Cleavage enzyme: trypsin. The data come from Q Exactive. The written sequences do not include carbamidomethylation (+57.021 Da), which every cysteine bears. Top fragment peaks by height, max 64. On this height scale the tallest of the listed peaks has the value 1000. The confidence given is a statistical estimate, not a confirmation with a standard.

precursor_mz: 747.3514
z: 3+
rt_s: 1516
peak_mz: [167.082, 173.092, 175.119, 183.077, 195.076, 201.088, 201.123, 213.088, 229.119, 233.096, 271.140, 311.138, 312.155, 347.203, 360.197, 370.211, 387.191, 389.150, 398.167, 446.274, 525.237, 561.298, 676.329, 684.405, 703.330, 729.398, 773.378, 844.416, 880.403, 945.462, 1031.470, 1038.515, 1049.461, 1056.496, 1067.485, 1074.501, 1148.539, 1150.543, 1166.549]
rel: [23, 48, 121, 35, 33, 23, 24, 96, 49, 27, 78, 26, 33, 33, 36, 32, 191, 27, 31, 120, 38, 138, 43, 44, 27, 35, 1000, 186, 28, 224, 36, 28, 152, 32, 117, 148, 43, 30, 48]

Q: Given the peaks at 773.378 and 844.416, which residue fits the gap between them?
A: The two peaks differ by 71.038; this matches alanine (A), residue mass 71.037.

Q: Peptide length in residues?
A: Peptide length = 23 residues.

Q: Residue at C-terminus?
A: That is arginine (R).

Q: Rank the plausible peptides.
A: EAGASPHATSGTVETAPDDVATR - 0.99

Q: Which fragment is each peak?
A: 173.092 is a(2) | 175.119 is y(1) | 183.077 is b(2)-H2O | 201.088 is b(2) | 201.123 is int. TV | 213.088 is int. PD | 229.119 is int. VE | 311.138 is b(4)-H2O | 347.203 is y(3) | 387.191 is y(7)++ | 398.167 is b(5)-H2O | 446.274 is y(4) | 525.237 is b(12)-H2O++ | 561.298 is y(5) | 676.329 is y(6) | 773.378 is y(7) | 844.416 is y(8) | 945.462 is y(9) | 1049.461 is b(12)-H2O | 1056.496 is y(10)-H2O | 1067.485 is b(12) | 1074.501 is y(10) | 1148.539 is b(13)-H2O | 1166.549 is b(13)

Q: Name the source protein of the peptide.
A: non-specific serine/threonine protein kinase (pkn1, Q1D3L4), residues 423 to 445.